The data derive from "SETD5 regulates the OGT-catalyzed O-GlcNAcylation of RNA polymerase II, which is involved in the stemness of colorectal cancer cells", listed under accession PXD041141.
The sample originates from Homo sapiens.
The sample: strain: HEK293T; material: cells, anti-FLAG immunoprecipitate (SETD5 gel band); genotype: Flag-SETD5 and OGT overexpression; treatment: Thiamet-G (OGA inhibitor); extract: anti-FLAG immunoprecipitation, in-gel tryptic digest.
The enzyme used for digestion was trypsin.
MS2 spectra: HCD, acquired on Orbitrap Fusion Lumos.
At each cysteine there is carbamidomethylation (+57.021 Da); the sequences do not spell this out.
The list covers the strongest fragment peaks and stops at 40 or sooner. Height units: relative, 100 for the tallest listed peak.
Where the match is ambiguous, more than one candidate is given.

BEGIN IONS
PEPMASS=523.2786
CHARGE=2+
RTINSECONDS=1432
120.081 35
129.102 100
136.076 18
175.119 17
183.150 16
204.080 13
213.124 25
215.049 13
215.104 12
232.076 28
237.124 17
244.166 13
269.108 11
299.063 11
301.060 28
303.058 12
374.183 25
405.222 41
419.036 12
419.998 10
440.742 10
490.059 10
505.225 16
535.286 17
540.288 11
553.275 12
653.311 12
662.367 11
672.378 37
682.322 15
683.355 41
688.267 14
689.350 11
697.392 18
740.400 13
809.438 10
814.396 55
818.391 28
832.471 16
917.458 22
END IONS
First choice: KVEAIMHAF (near certain)
Calculated monoisotopic mass: 1044.5426 Da; Mass error: +0.0 ppm; Intensity explained: 30%; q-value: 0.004
Peaks accounted for:
y2: 237.124
y3: 374.183
y4: 505.225
y6: 689.350
y7: 818.391
y8: 917.458
b6: 672.378
b7: 809.438
b7^2: 405.222
b8^2: 440.742
Imm-F: 120.081